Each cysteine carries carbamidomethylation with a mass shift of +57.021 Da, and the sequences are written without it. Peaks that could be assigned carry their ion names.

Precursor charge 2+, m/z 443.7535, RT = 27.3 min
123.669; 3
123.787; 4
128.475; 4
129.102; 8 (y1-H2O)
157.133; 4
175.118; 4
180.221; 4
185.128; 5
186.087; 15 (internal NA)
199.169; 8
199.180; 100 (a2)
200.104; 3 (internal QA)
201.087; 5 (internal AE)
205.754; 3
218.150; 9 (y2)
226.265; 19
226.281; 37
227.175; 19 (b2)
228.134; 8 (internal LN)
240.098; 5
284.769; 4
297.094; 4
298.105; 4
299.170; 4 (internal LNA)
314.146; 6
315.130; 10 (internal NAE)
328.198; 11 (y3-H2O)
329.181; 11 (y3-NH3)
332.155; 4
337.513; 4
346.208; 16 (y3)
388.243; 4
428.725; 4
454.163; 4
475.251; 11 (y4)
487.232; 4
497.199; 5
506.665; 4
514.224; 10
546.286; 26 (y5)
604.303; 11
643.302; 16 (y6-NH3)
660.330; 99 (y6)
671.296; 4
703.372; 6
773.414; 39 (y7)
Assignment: LLNAEQAK
Confidence in the match: 0.99
Could also be: nothing close
Modified residues: none
Explained intensity: 69%
Bonds covered: 6 of 7
Source protein: Eukaryotic release factor 1 (CHLRE_13g587050v5, Q8VZZ5)
Protein positions: 344-351
Measured neutral mass: 885.492 Da

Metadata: Species in the dataset: Synechocystis sp. PCC 6803 and Chlamydomonas reinhardtii. Experimental condition: extract: co-immunoprecipitation eluate, in-gel trypsin digest. The protease used was trypsin. Frag. method: HCD.